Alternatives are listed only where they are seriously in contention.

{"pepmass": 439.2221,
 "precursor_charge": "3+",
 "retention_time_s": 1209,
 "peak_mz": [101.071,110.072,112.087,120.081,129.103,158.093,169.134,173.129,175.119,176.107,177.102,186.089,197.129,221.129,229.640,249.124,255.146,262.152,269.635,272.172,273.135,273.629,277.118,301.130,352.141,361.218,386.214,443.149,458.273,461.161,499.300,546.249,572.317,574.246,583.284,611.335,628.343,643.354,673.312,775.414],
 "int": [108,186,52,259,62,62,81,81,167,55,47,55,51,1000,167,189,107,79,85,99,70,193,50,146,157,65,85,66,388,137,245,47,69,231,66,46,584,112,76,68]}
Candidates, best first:
#1 HYC[+57.0215]IVANPVSR (confidence 90%)
PTMs: carbamidomethylation on C3 | Monoisotopic mass: 1314.6503 Da | Matched intensity: 56% | Bonds covered: 9 of 10 | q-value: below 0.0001 | From protein: Major vault protein (Mvp, Q9EQK5) | Location: 57-67 | Measured neutral mass: 1314.644 Da | Residues the ladder does not order: H1-Y2
Peaks accounted for: 110.072 is imm(H) | 112.087 is imm(R-17) | 158.093 is y1-17 | 169.134 is internal PV-28 | 175.119 is y1 | 186.089 is internal AN | 197.129 is internal PV | 221.129 is y4-17(2+) | 229.640 is y4(2+) | 262.152 is y2 | 273.135 is a2 | 301.130 is b2 | 361.218 is y3 | 443.149 is b3-18 | 458.273 is y4 | 461.161 is b3 | 546.249 is a4 | 572.317 is y5 | 574.246 is b4 | 643.354 is y6 | 673.312 is b5

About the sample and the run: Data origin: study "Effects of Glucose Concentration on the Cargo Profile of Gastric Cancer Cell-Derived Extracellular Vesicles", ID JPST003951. Sample species: Mus musculus. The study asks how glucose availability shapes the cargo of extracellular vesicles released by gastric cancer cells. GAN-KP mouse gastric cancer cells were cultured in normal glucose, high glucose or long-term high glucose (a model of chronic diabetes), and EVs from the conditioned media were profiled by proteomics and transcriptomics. Sample details: strain: GAN-KP gastric cancer cells; material: extracellular vesicles from conditioned medium. Enzymatic digestion was performed using trypsin. MS used: Q Exactive.